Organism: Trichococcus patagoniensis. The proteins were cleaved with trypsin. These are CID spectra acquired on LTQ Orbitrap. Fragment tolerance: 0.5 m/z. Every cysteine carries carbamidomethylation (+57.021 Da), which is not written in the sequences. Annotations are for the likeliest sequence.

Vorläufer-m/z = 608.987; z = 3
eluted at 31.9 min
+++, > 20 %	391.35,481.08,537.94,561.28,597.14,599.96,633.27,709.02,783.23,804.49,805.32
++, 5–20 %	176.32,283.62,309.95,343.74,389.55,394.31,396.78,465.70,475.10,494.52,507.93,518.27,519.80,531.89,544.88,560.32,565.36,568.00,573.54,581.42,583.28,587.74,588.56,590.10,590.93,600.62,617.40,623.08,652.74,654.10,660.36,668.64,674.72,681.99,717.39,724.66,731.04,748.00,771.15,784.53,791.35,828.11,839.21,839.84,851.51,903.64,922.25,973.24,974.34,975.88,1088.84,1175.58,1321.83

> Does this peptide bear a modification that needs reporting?
No reportable modification.

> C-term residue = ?
Lysine, written K.

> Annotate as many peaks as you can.
391.35 y3 +PFK; 561.28 y5 +GI; 660.36 y6 +V; 903.64 y8 +NE; 748.00 y14^2; 565.36 y16^3 +QA; 851.51 b8; 583.28 b11^2 +ANE; 633.27 b12^2 +V; 1321.83 b13 +G; 839.84 b16^2 +IPF; 709.02 b14-18^2

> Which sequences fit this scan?
MQAAHAQLANEVGIPFK [confident]

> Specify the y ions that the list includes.
y3, y5, y6, y8, y14 and y16.